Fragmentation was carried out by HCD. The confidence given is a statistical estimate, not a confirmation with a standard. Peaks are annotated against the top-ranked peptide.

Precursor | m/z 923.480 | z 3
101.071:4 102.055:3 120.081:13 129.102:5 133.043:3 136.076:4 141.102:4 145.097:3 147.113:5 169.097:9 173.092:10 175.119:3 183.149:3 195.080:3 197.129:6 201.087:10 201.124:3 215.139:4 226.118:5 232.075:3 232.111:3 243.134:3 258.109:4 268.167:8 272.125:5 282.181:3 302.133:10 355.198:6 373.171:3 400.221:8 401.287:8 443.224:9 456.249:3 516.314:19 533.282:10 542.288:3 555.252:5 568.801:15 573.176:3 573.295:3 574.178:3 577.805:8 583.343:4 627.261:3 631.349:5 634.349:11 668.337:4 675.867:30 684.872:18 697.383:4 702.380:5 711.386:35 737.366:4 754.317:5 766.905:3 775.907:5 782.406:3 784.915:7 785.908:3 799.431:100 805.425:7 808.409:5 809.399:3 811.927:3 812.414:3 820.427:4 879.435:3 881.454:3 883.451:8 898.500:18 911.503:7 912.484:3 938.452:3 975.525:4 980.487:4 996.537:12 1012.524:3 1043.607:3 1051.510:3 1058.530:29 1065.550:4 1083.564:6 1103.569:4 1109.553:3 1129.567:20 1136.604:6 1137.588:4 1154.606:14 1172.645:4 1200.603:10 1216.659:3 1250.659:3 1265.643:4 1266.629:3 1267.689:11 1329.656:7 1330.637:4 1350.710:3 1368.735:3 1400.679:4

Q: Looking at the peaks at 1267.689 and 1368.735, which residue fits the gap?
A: The gap comes to 101.046. The residue that fits is threonine (T), residue mass 101.048.

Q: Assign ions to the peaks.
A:
401.287 y3 +RIL
516.314 y4 +D
702.380 y6 +AD
799.431 y7 +P
400.221 y7^2
898.500 y8 +V
1058.530 y9 +C(cam)
1129.567 y10 +A
1200.603 y11 +A
1329.656 y12 +E
1400.679 y13 +A
169.097 b2 +AP
282.181 b3 +L
583.343 b6 +STL
697.383 b7 +N
883.451 b9 +GE
996.537 b10 +I
1083.564 b11 +S
1154.606 b12 +A
1267.689 b13 +L
1368.735 b14 +T
782.406 y7-NH3
1065.550 b11-H2O
1136.604 b12-H2O
1137.588 b12-NH3
1250.659 b13-NH3
141.102 a2
145.097 int TA-CO
173.092 int TA
197.129 int VP
201.087 int AE
201.124 int LS
215.139 int TL
232.075 int AC(cam)
243.134 int EI
268.167 int VPA
272.125 int AEA
302.133 int TAE
373.171 int TAEA
555.252 int PADDR
668.337 int PADDRI
102.055 imm E
133.043 imm C(cam)

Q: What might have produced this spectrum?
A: APLSTLNGEISALTAEAAC(cam)VPADDRIL, 0.98

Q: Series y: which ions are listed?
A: y3, y4, y6, y7, y8, y9, y10, y11, y12 and y13.

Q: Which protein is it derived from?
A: DNA-binding protein inhibitor ID-1 (ID1, P41134), residues 127 to 153.